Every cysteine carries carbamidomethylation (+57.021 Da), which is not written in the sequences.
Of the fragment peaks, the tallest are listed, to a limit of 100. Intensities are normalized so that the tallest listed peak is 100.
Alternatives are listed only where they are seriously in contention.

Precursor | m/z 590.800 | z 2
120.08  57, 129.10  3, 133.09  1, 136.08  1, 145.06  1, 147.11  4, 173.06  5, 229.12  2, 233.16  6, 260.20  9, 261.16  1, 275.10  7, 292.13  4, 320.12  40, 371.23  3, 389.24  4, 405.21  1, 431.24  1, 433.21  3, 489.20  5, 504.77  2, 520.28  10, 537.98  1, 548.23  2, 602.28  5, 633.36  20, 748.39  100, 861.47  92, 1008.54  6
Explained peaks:
m/z 147.11: y1
m/z 260.20: y2
m/z 389.24: y3
m/z 520.28: y4
m/z 633.36: y5
m/z 748.39: y6
m/z 861.47: y7
m/z 431.24: y7 2+
m/z 1008.54: y8
m/z 504.77: y8 2+
m/z 173.06: b2
m/z 320.12: b3
m/z 433.21: b4
m/z 548.23: b5
m/z 129.10: y1-H2O
m/z 371.23: y3-H2O
m/z 145.06: a2
m/z 292.13: a3
m/z 405.21: a4
m/z 229.12: int(ID)
m/z 233.16: int(FI-CO)
m/z 261.16: int(FI)
m/z 489.20: int(DLME)
m/z 120.08: imm(F)
Rank 1: DGFIDLMELK (confidence 99%)
Chemical formula: C53H85N11O17S; Matched intensity: 96%; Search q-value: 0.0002; Observed mass: 1179.585 Da; Order not shown by the fragments: D1-G2

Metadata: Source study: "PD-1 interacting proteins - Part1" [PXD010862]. The material is from Mus musculus. Sample details: material: CD4+ effector T cells; extract: Strep-Tactin affinity purification of PD-1 complexes. Proteolytic enzyme: trypsin. Instrument: Orbitrap Fusion Lumos. Fragments with a clear isotope pattern were recalculated as singly charged ions.